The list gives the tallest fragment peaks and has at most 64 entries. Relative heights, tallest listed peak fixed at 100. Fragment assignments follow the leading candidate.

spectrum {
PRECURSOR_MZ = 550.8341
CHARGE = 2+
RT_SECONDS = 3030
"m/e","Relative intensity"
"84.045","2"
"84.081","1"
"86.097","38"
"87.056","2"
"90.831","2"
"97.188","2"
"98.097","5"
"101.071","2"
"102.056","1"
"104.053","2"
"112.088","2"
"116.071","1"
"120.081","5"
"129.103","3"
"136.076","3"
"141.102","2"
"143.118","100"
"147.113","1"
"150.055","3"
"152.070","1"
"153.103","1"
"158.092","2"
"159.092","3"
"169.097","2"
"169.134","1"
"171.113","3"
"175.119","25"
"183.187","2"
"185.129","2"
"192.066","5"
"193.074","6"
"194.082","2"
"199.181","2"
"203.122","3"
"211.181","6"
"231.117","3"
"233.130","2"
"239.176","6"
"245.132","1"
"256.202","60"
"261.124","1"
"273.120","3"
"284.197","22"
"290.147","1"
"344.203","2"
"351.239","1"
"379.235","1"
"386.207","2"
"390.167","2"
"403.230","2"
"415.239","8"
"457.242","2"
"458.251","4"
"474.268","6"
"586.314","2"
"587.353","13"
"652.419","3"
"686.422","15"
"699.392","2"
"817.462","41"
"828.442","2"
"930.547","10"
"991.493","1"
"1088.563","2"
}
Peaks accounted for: [(86.10, "immonium L/I"), (104.05, "immonium M"), (112.09, "immonium R-NH3"), (143.12, "a1"), (158.09, "y1-NH3"), (171.11, "b1"), (175.12, "y1"), (185.13, "internal-LA"), (203.12, "internal-MV-CO"), (231.12, "internal-MV"), (245.13, "internal-LM"), (256.20, "a2"), (273.12, "y2-NH3"), (284.20, "b2"), (290.15, "y2"), (344.20, "internal-LMV"), (386.21, "y3-NH3"), (403.23, "y3"), (415.24, "b3"), (457.24, "y4-NH3"), (474.27, "y4"), (587.35, "y5"), (686.42, "y6"), (817.46, "y7"), (930.55, "y8")]
Top hit: [Carbamidomethyl]-LLMVLALDR
Confidence: very likely
Competing matches: nothing close
Formula: C49H89N13O13S
Mass error: +10.3 ppm
Explained intensity: 79%
Cleavages seen: 8 of 8
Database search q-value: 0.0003
Precursor neutral mass: 1099.654 Da
Residues the ladder does not order: none

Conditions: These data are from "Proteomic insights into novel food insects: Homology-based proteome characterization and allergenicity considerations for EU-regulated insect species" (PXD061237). Experimental condition: material: dried whole insect powder. Protein cleavage by trypsin. Note that the instrument was Q Exactive HF.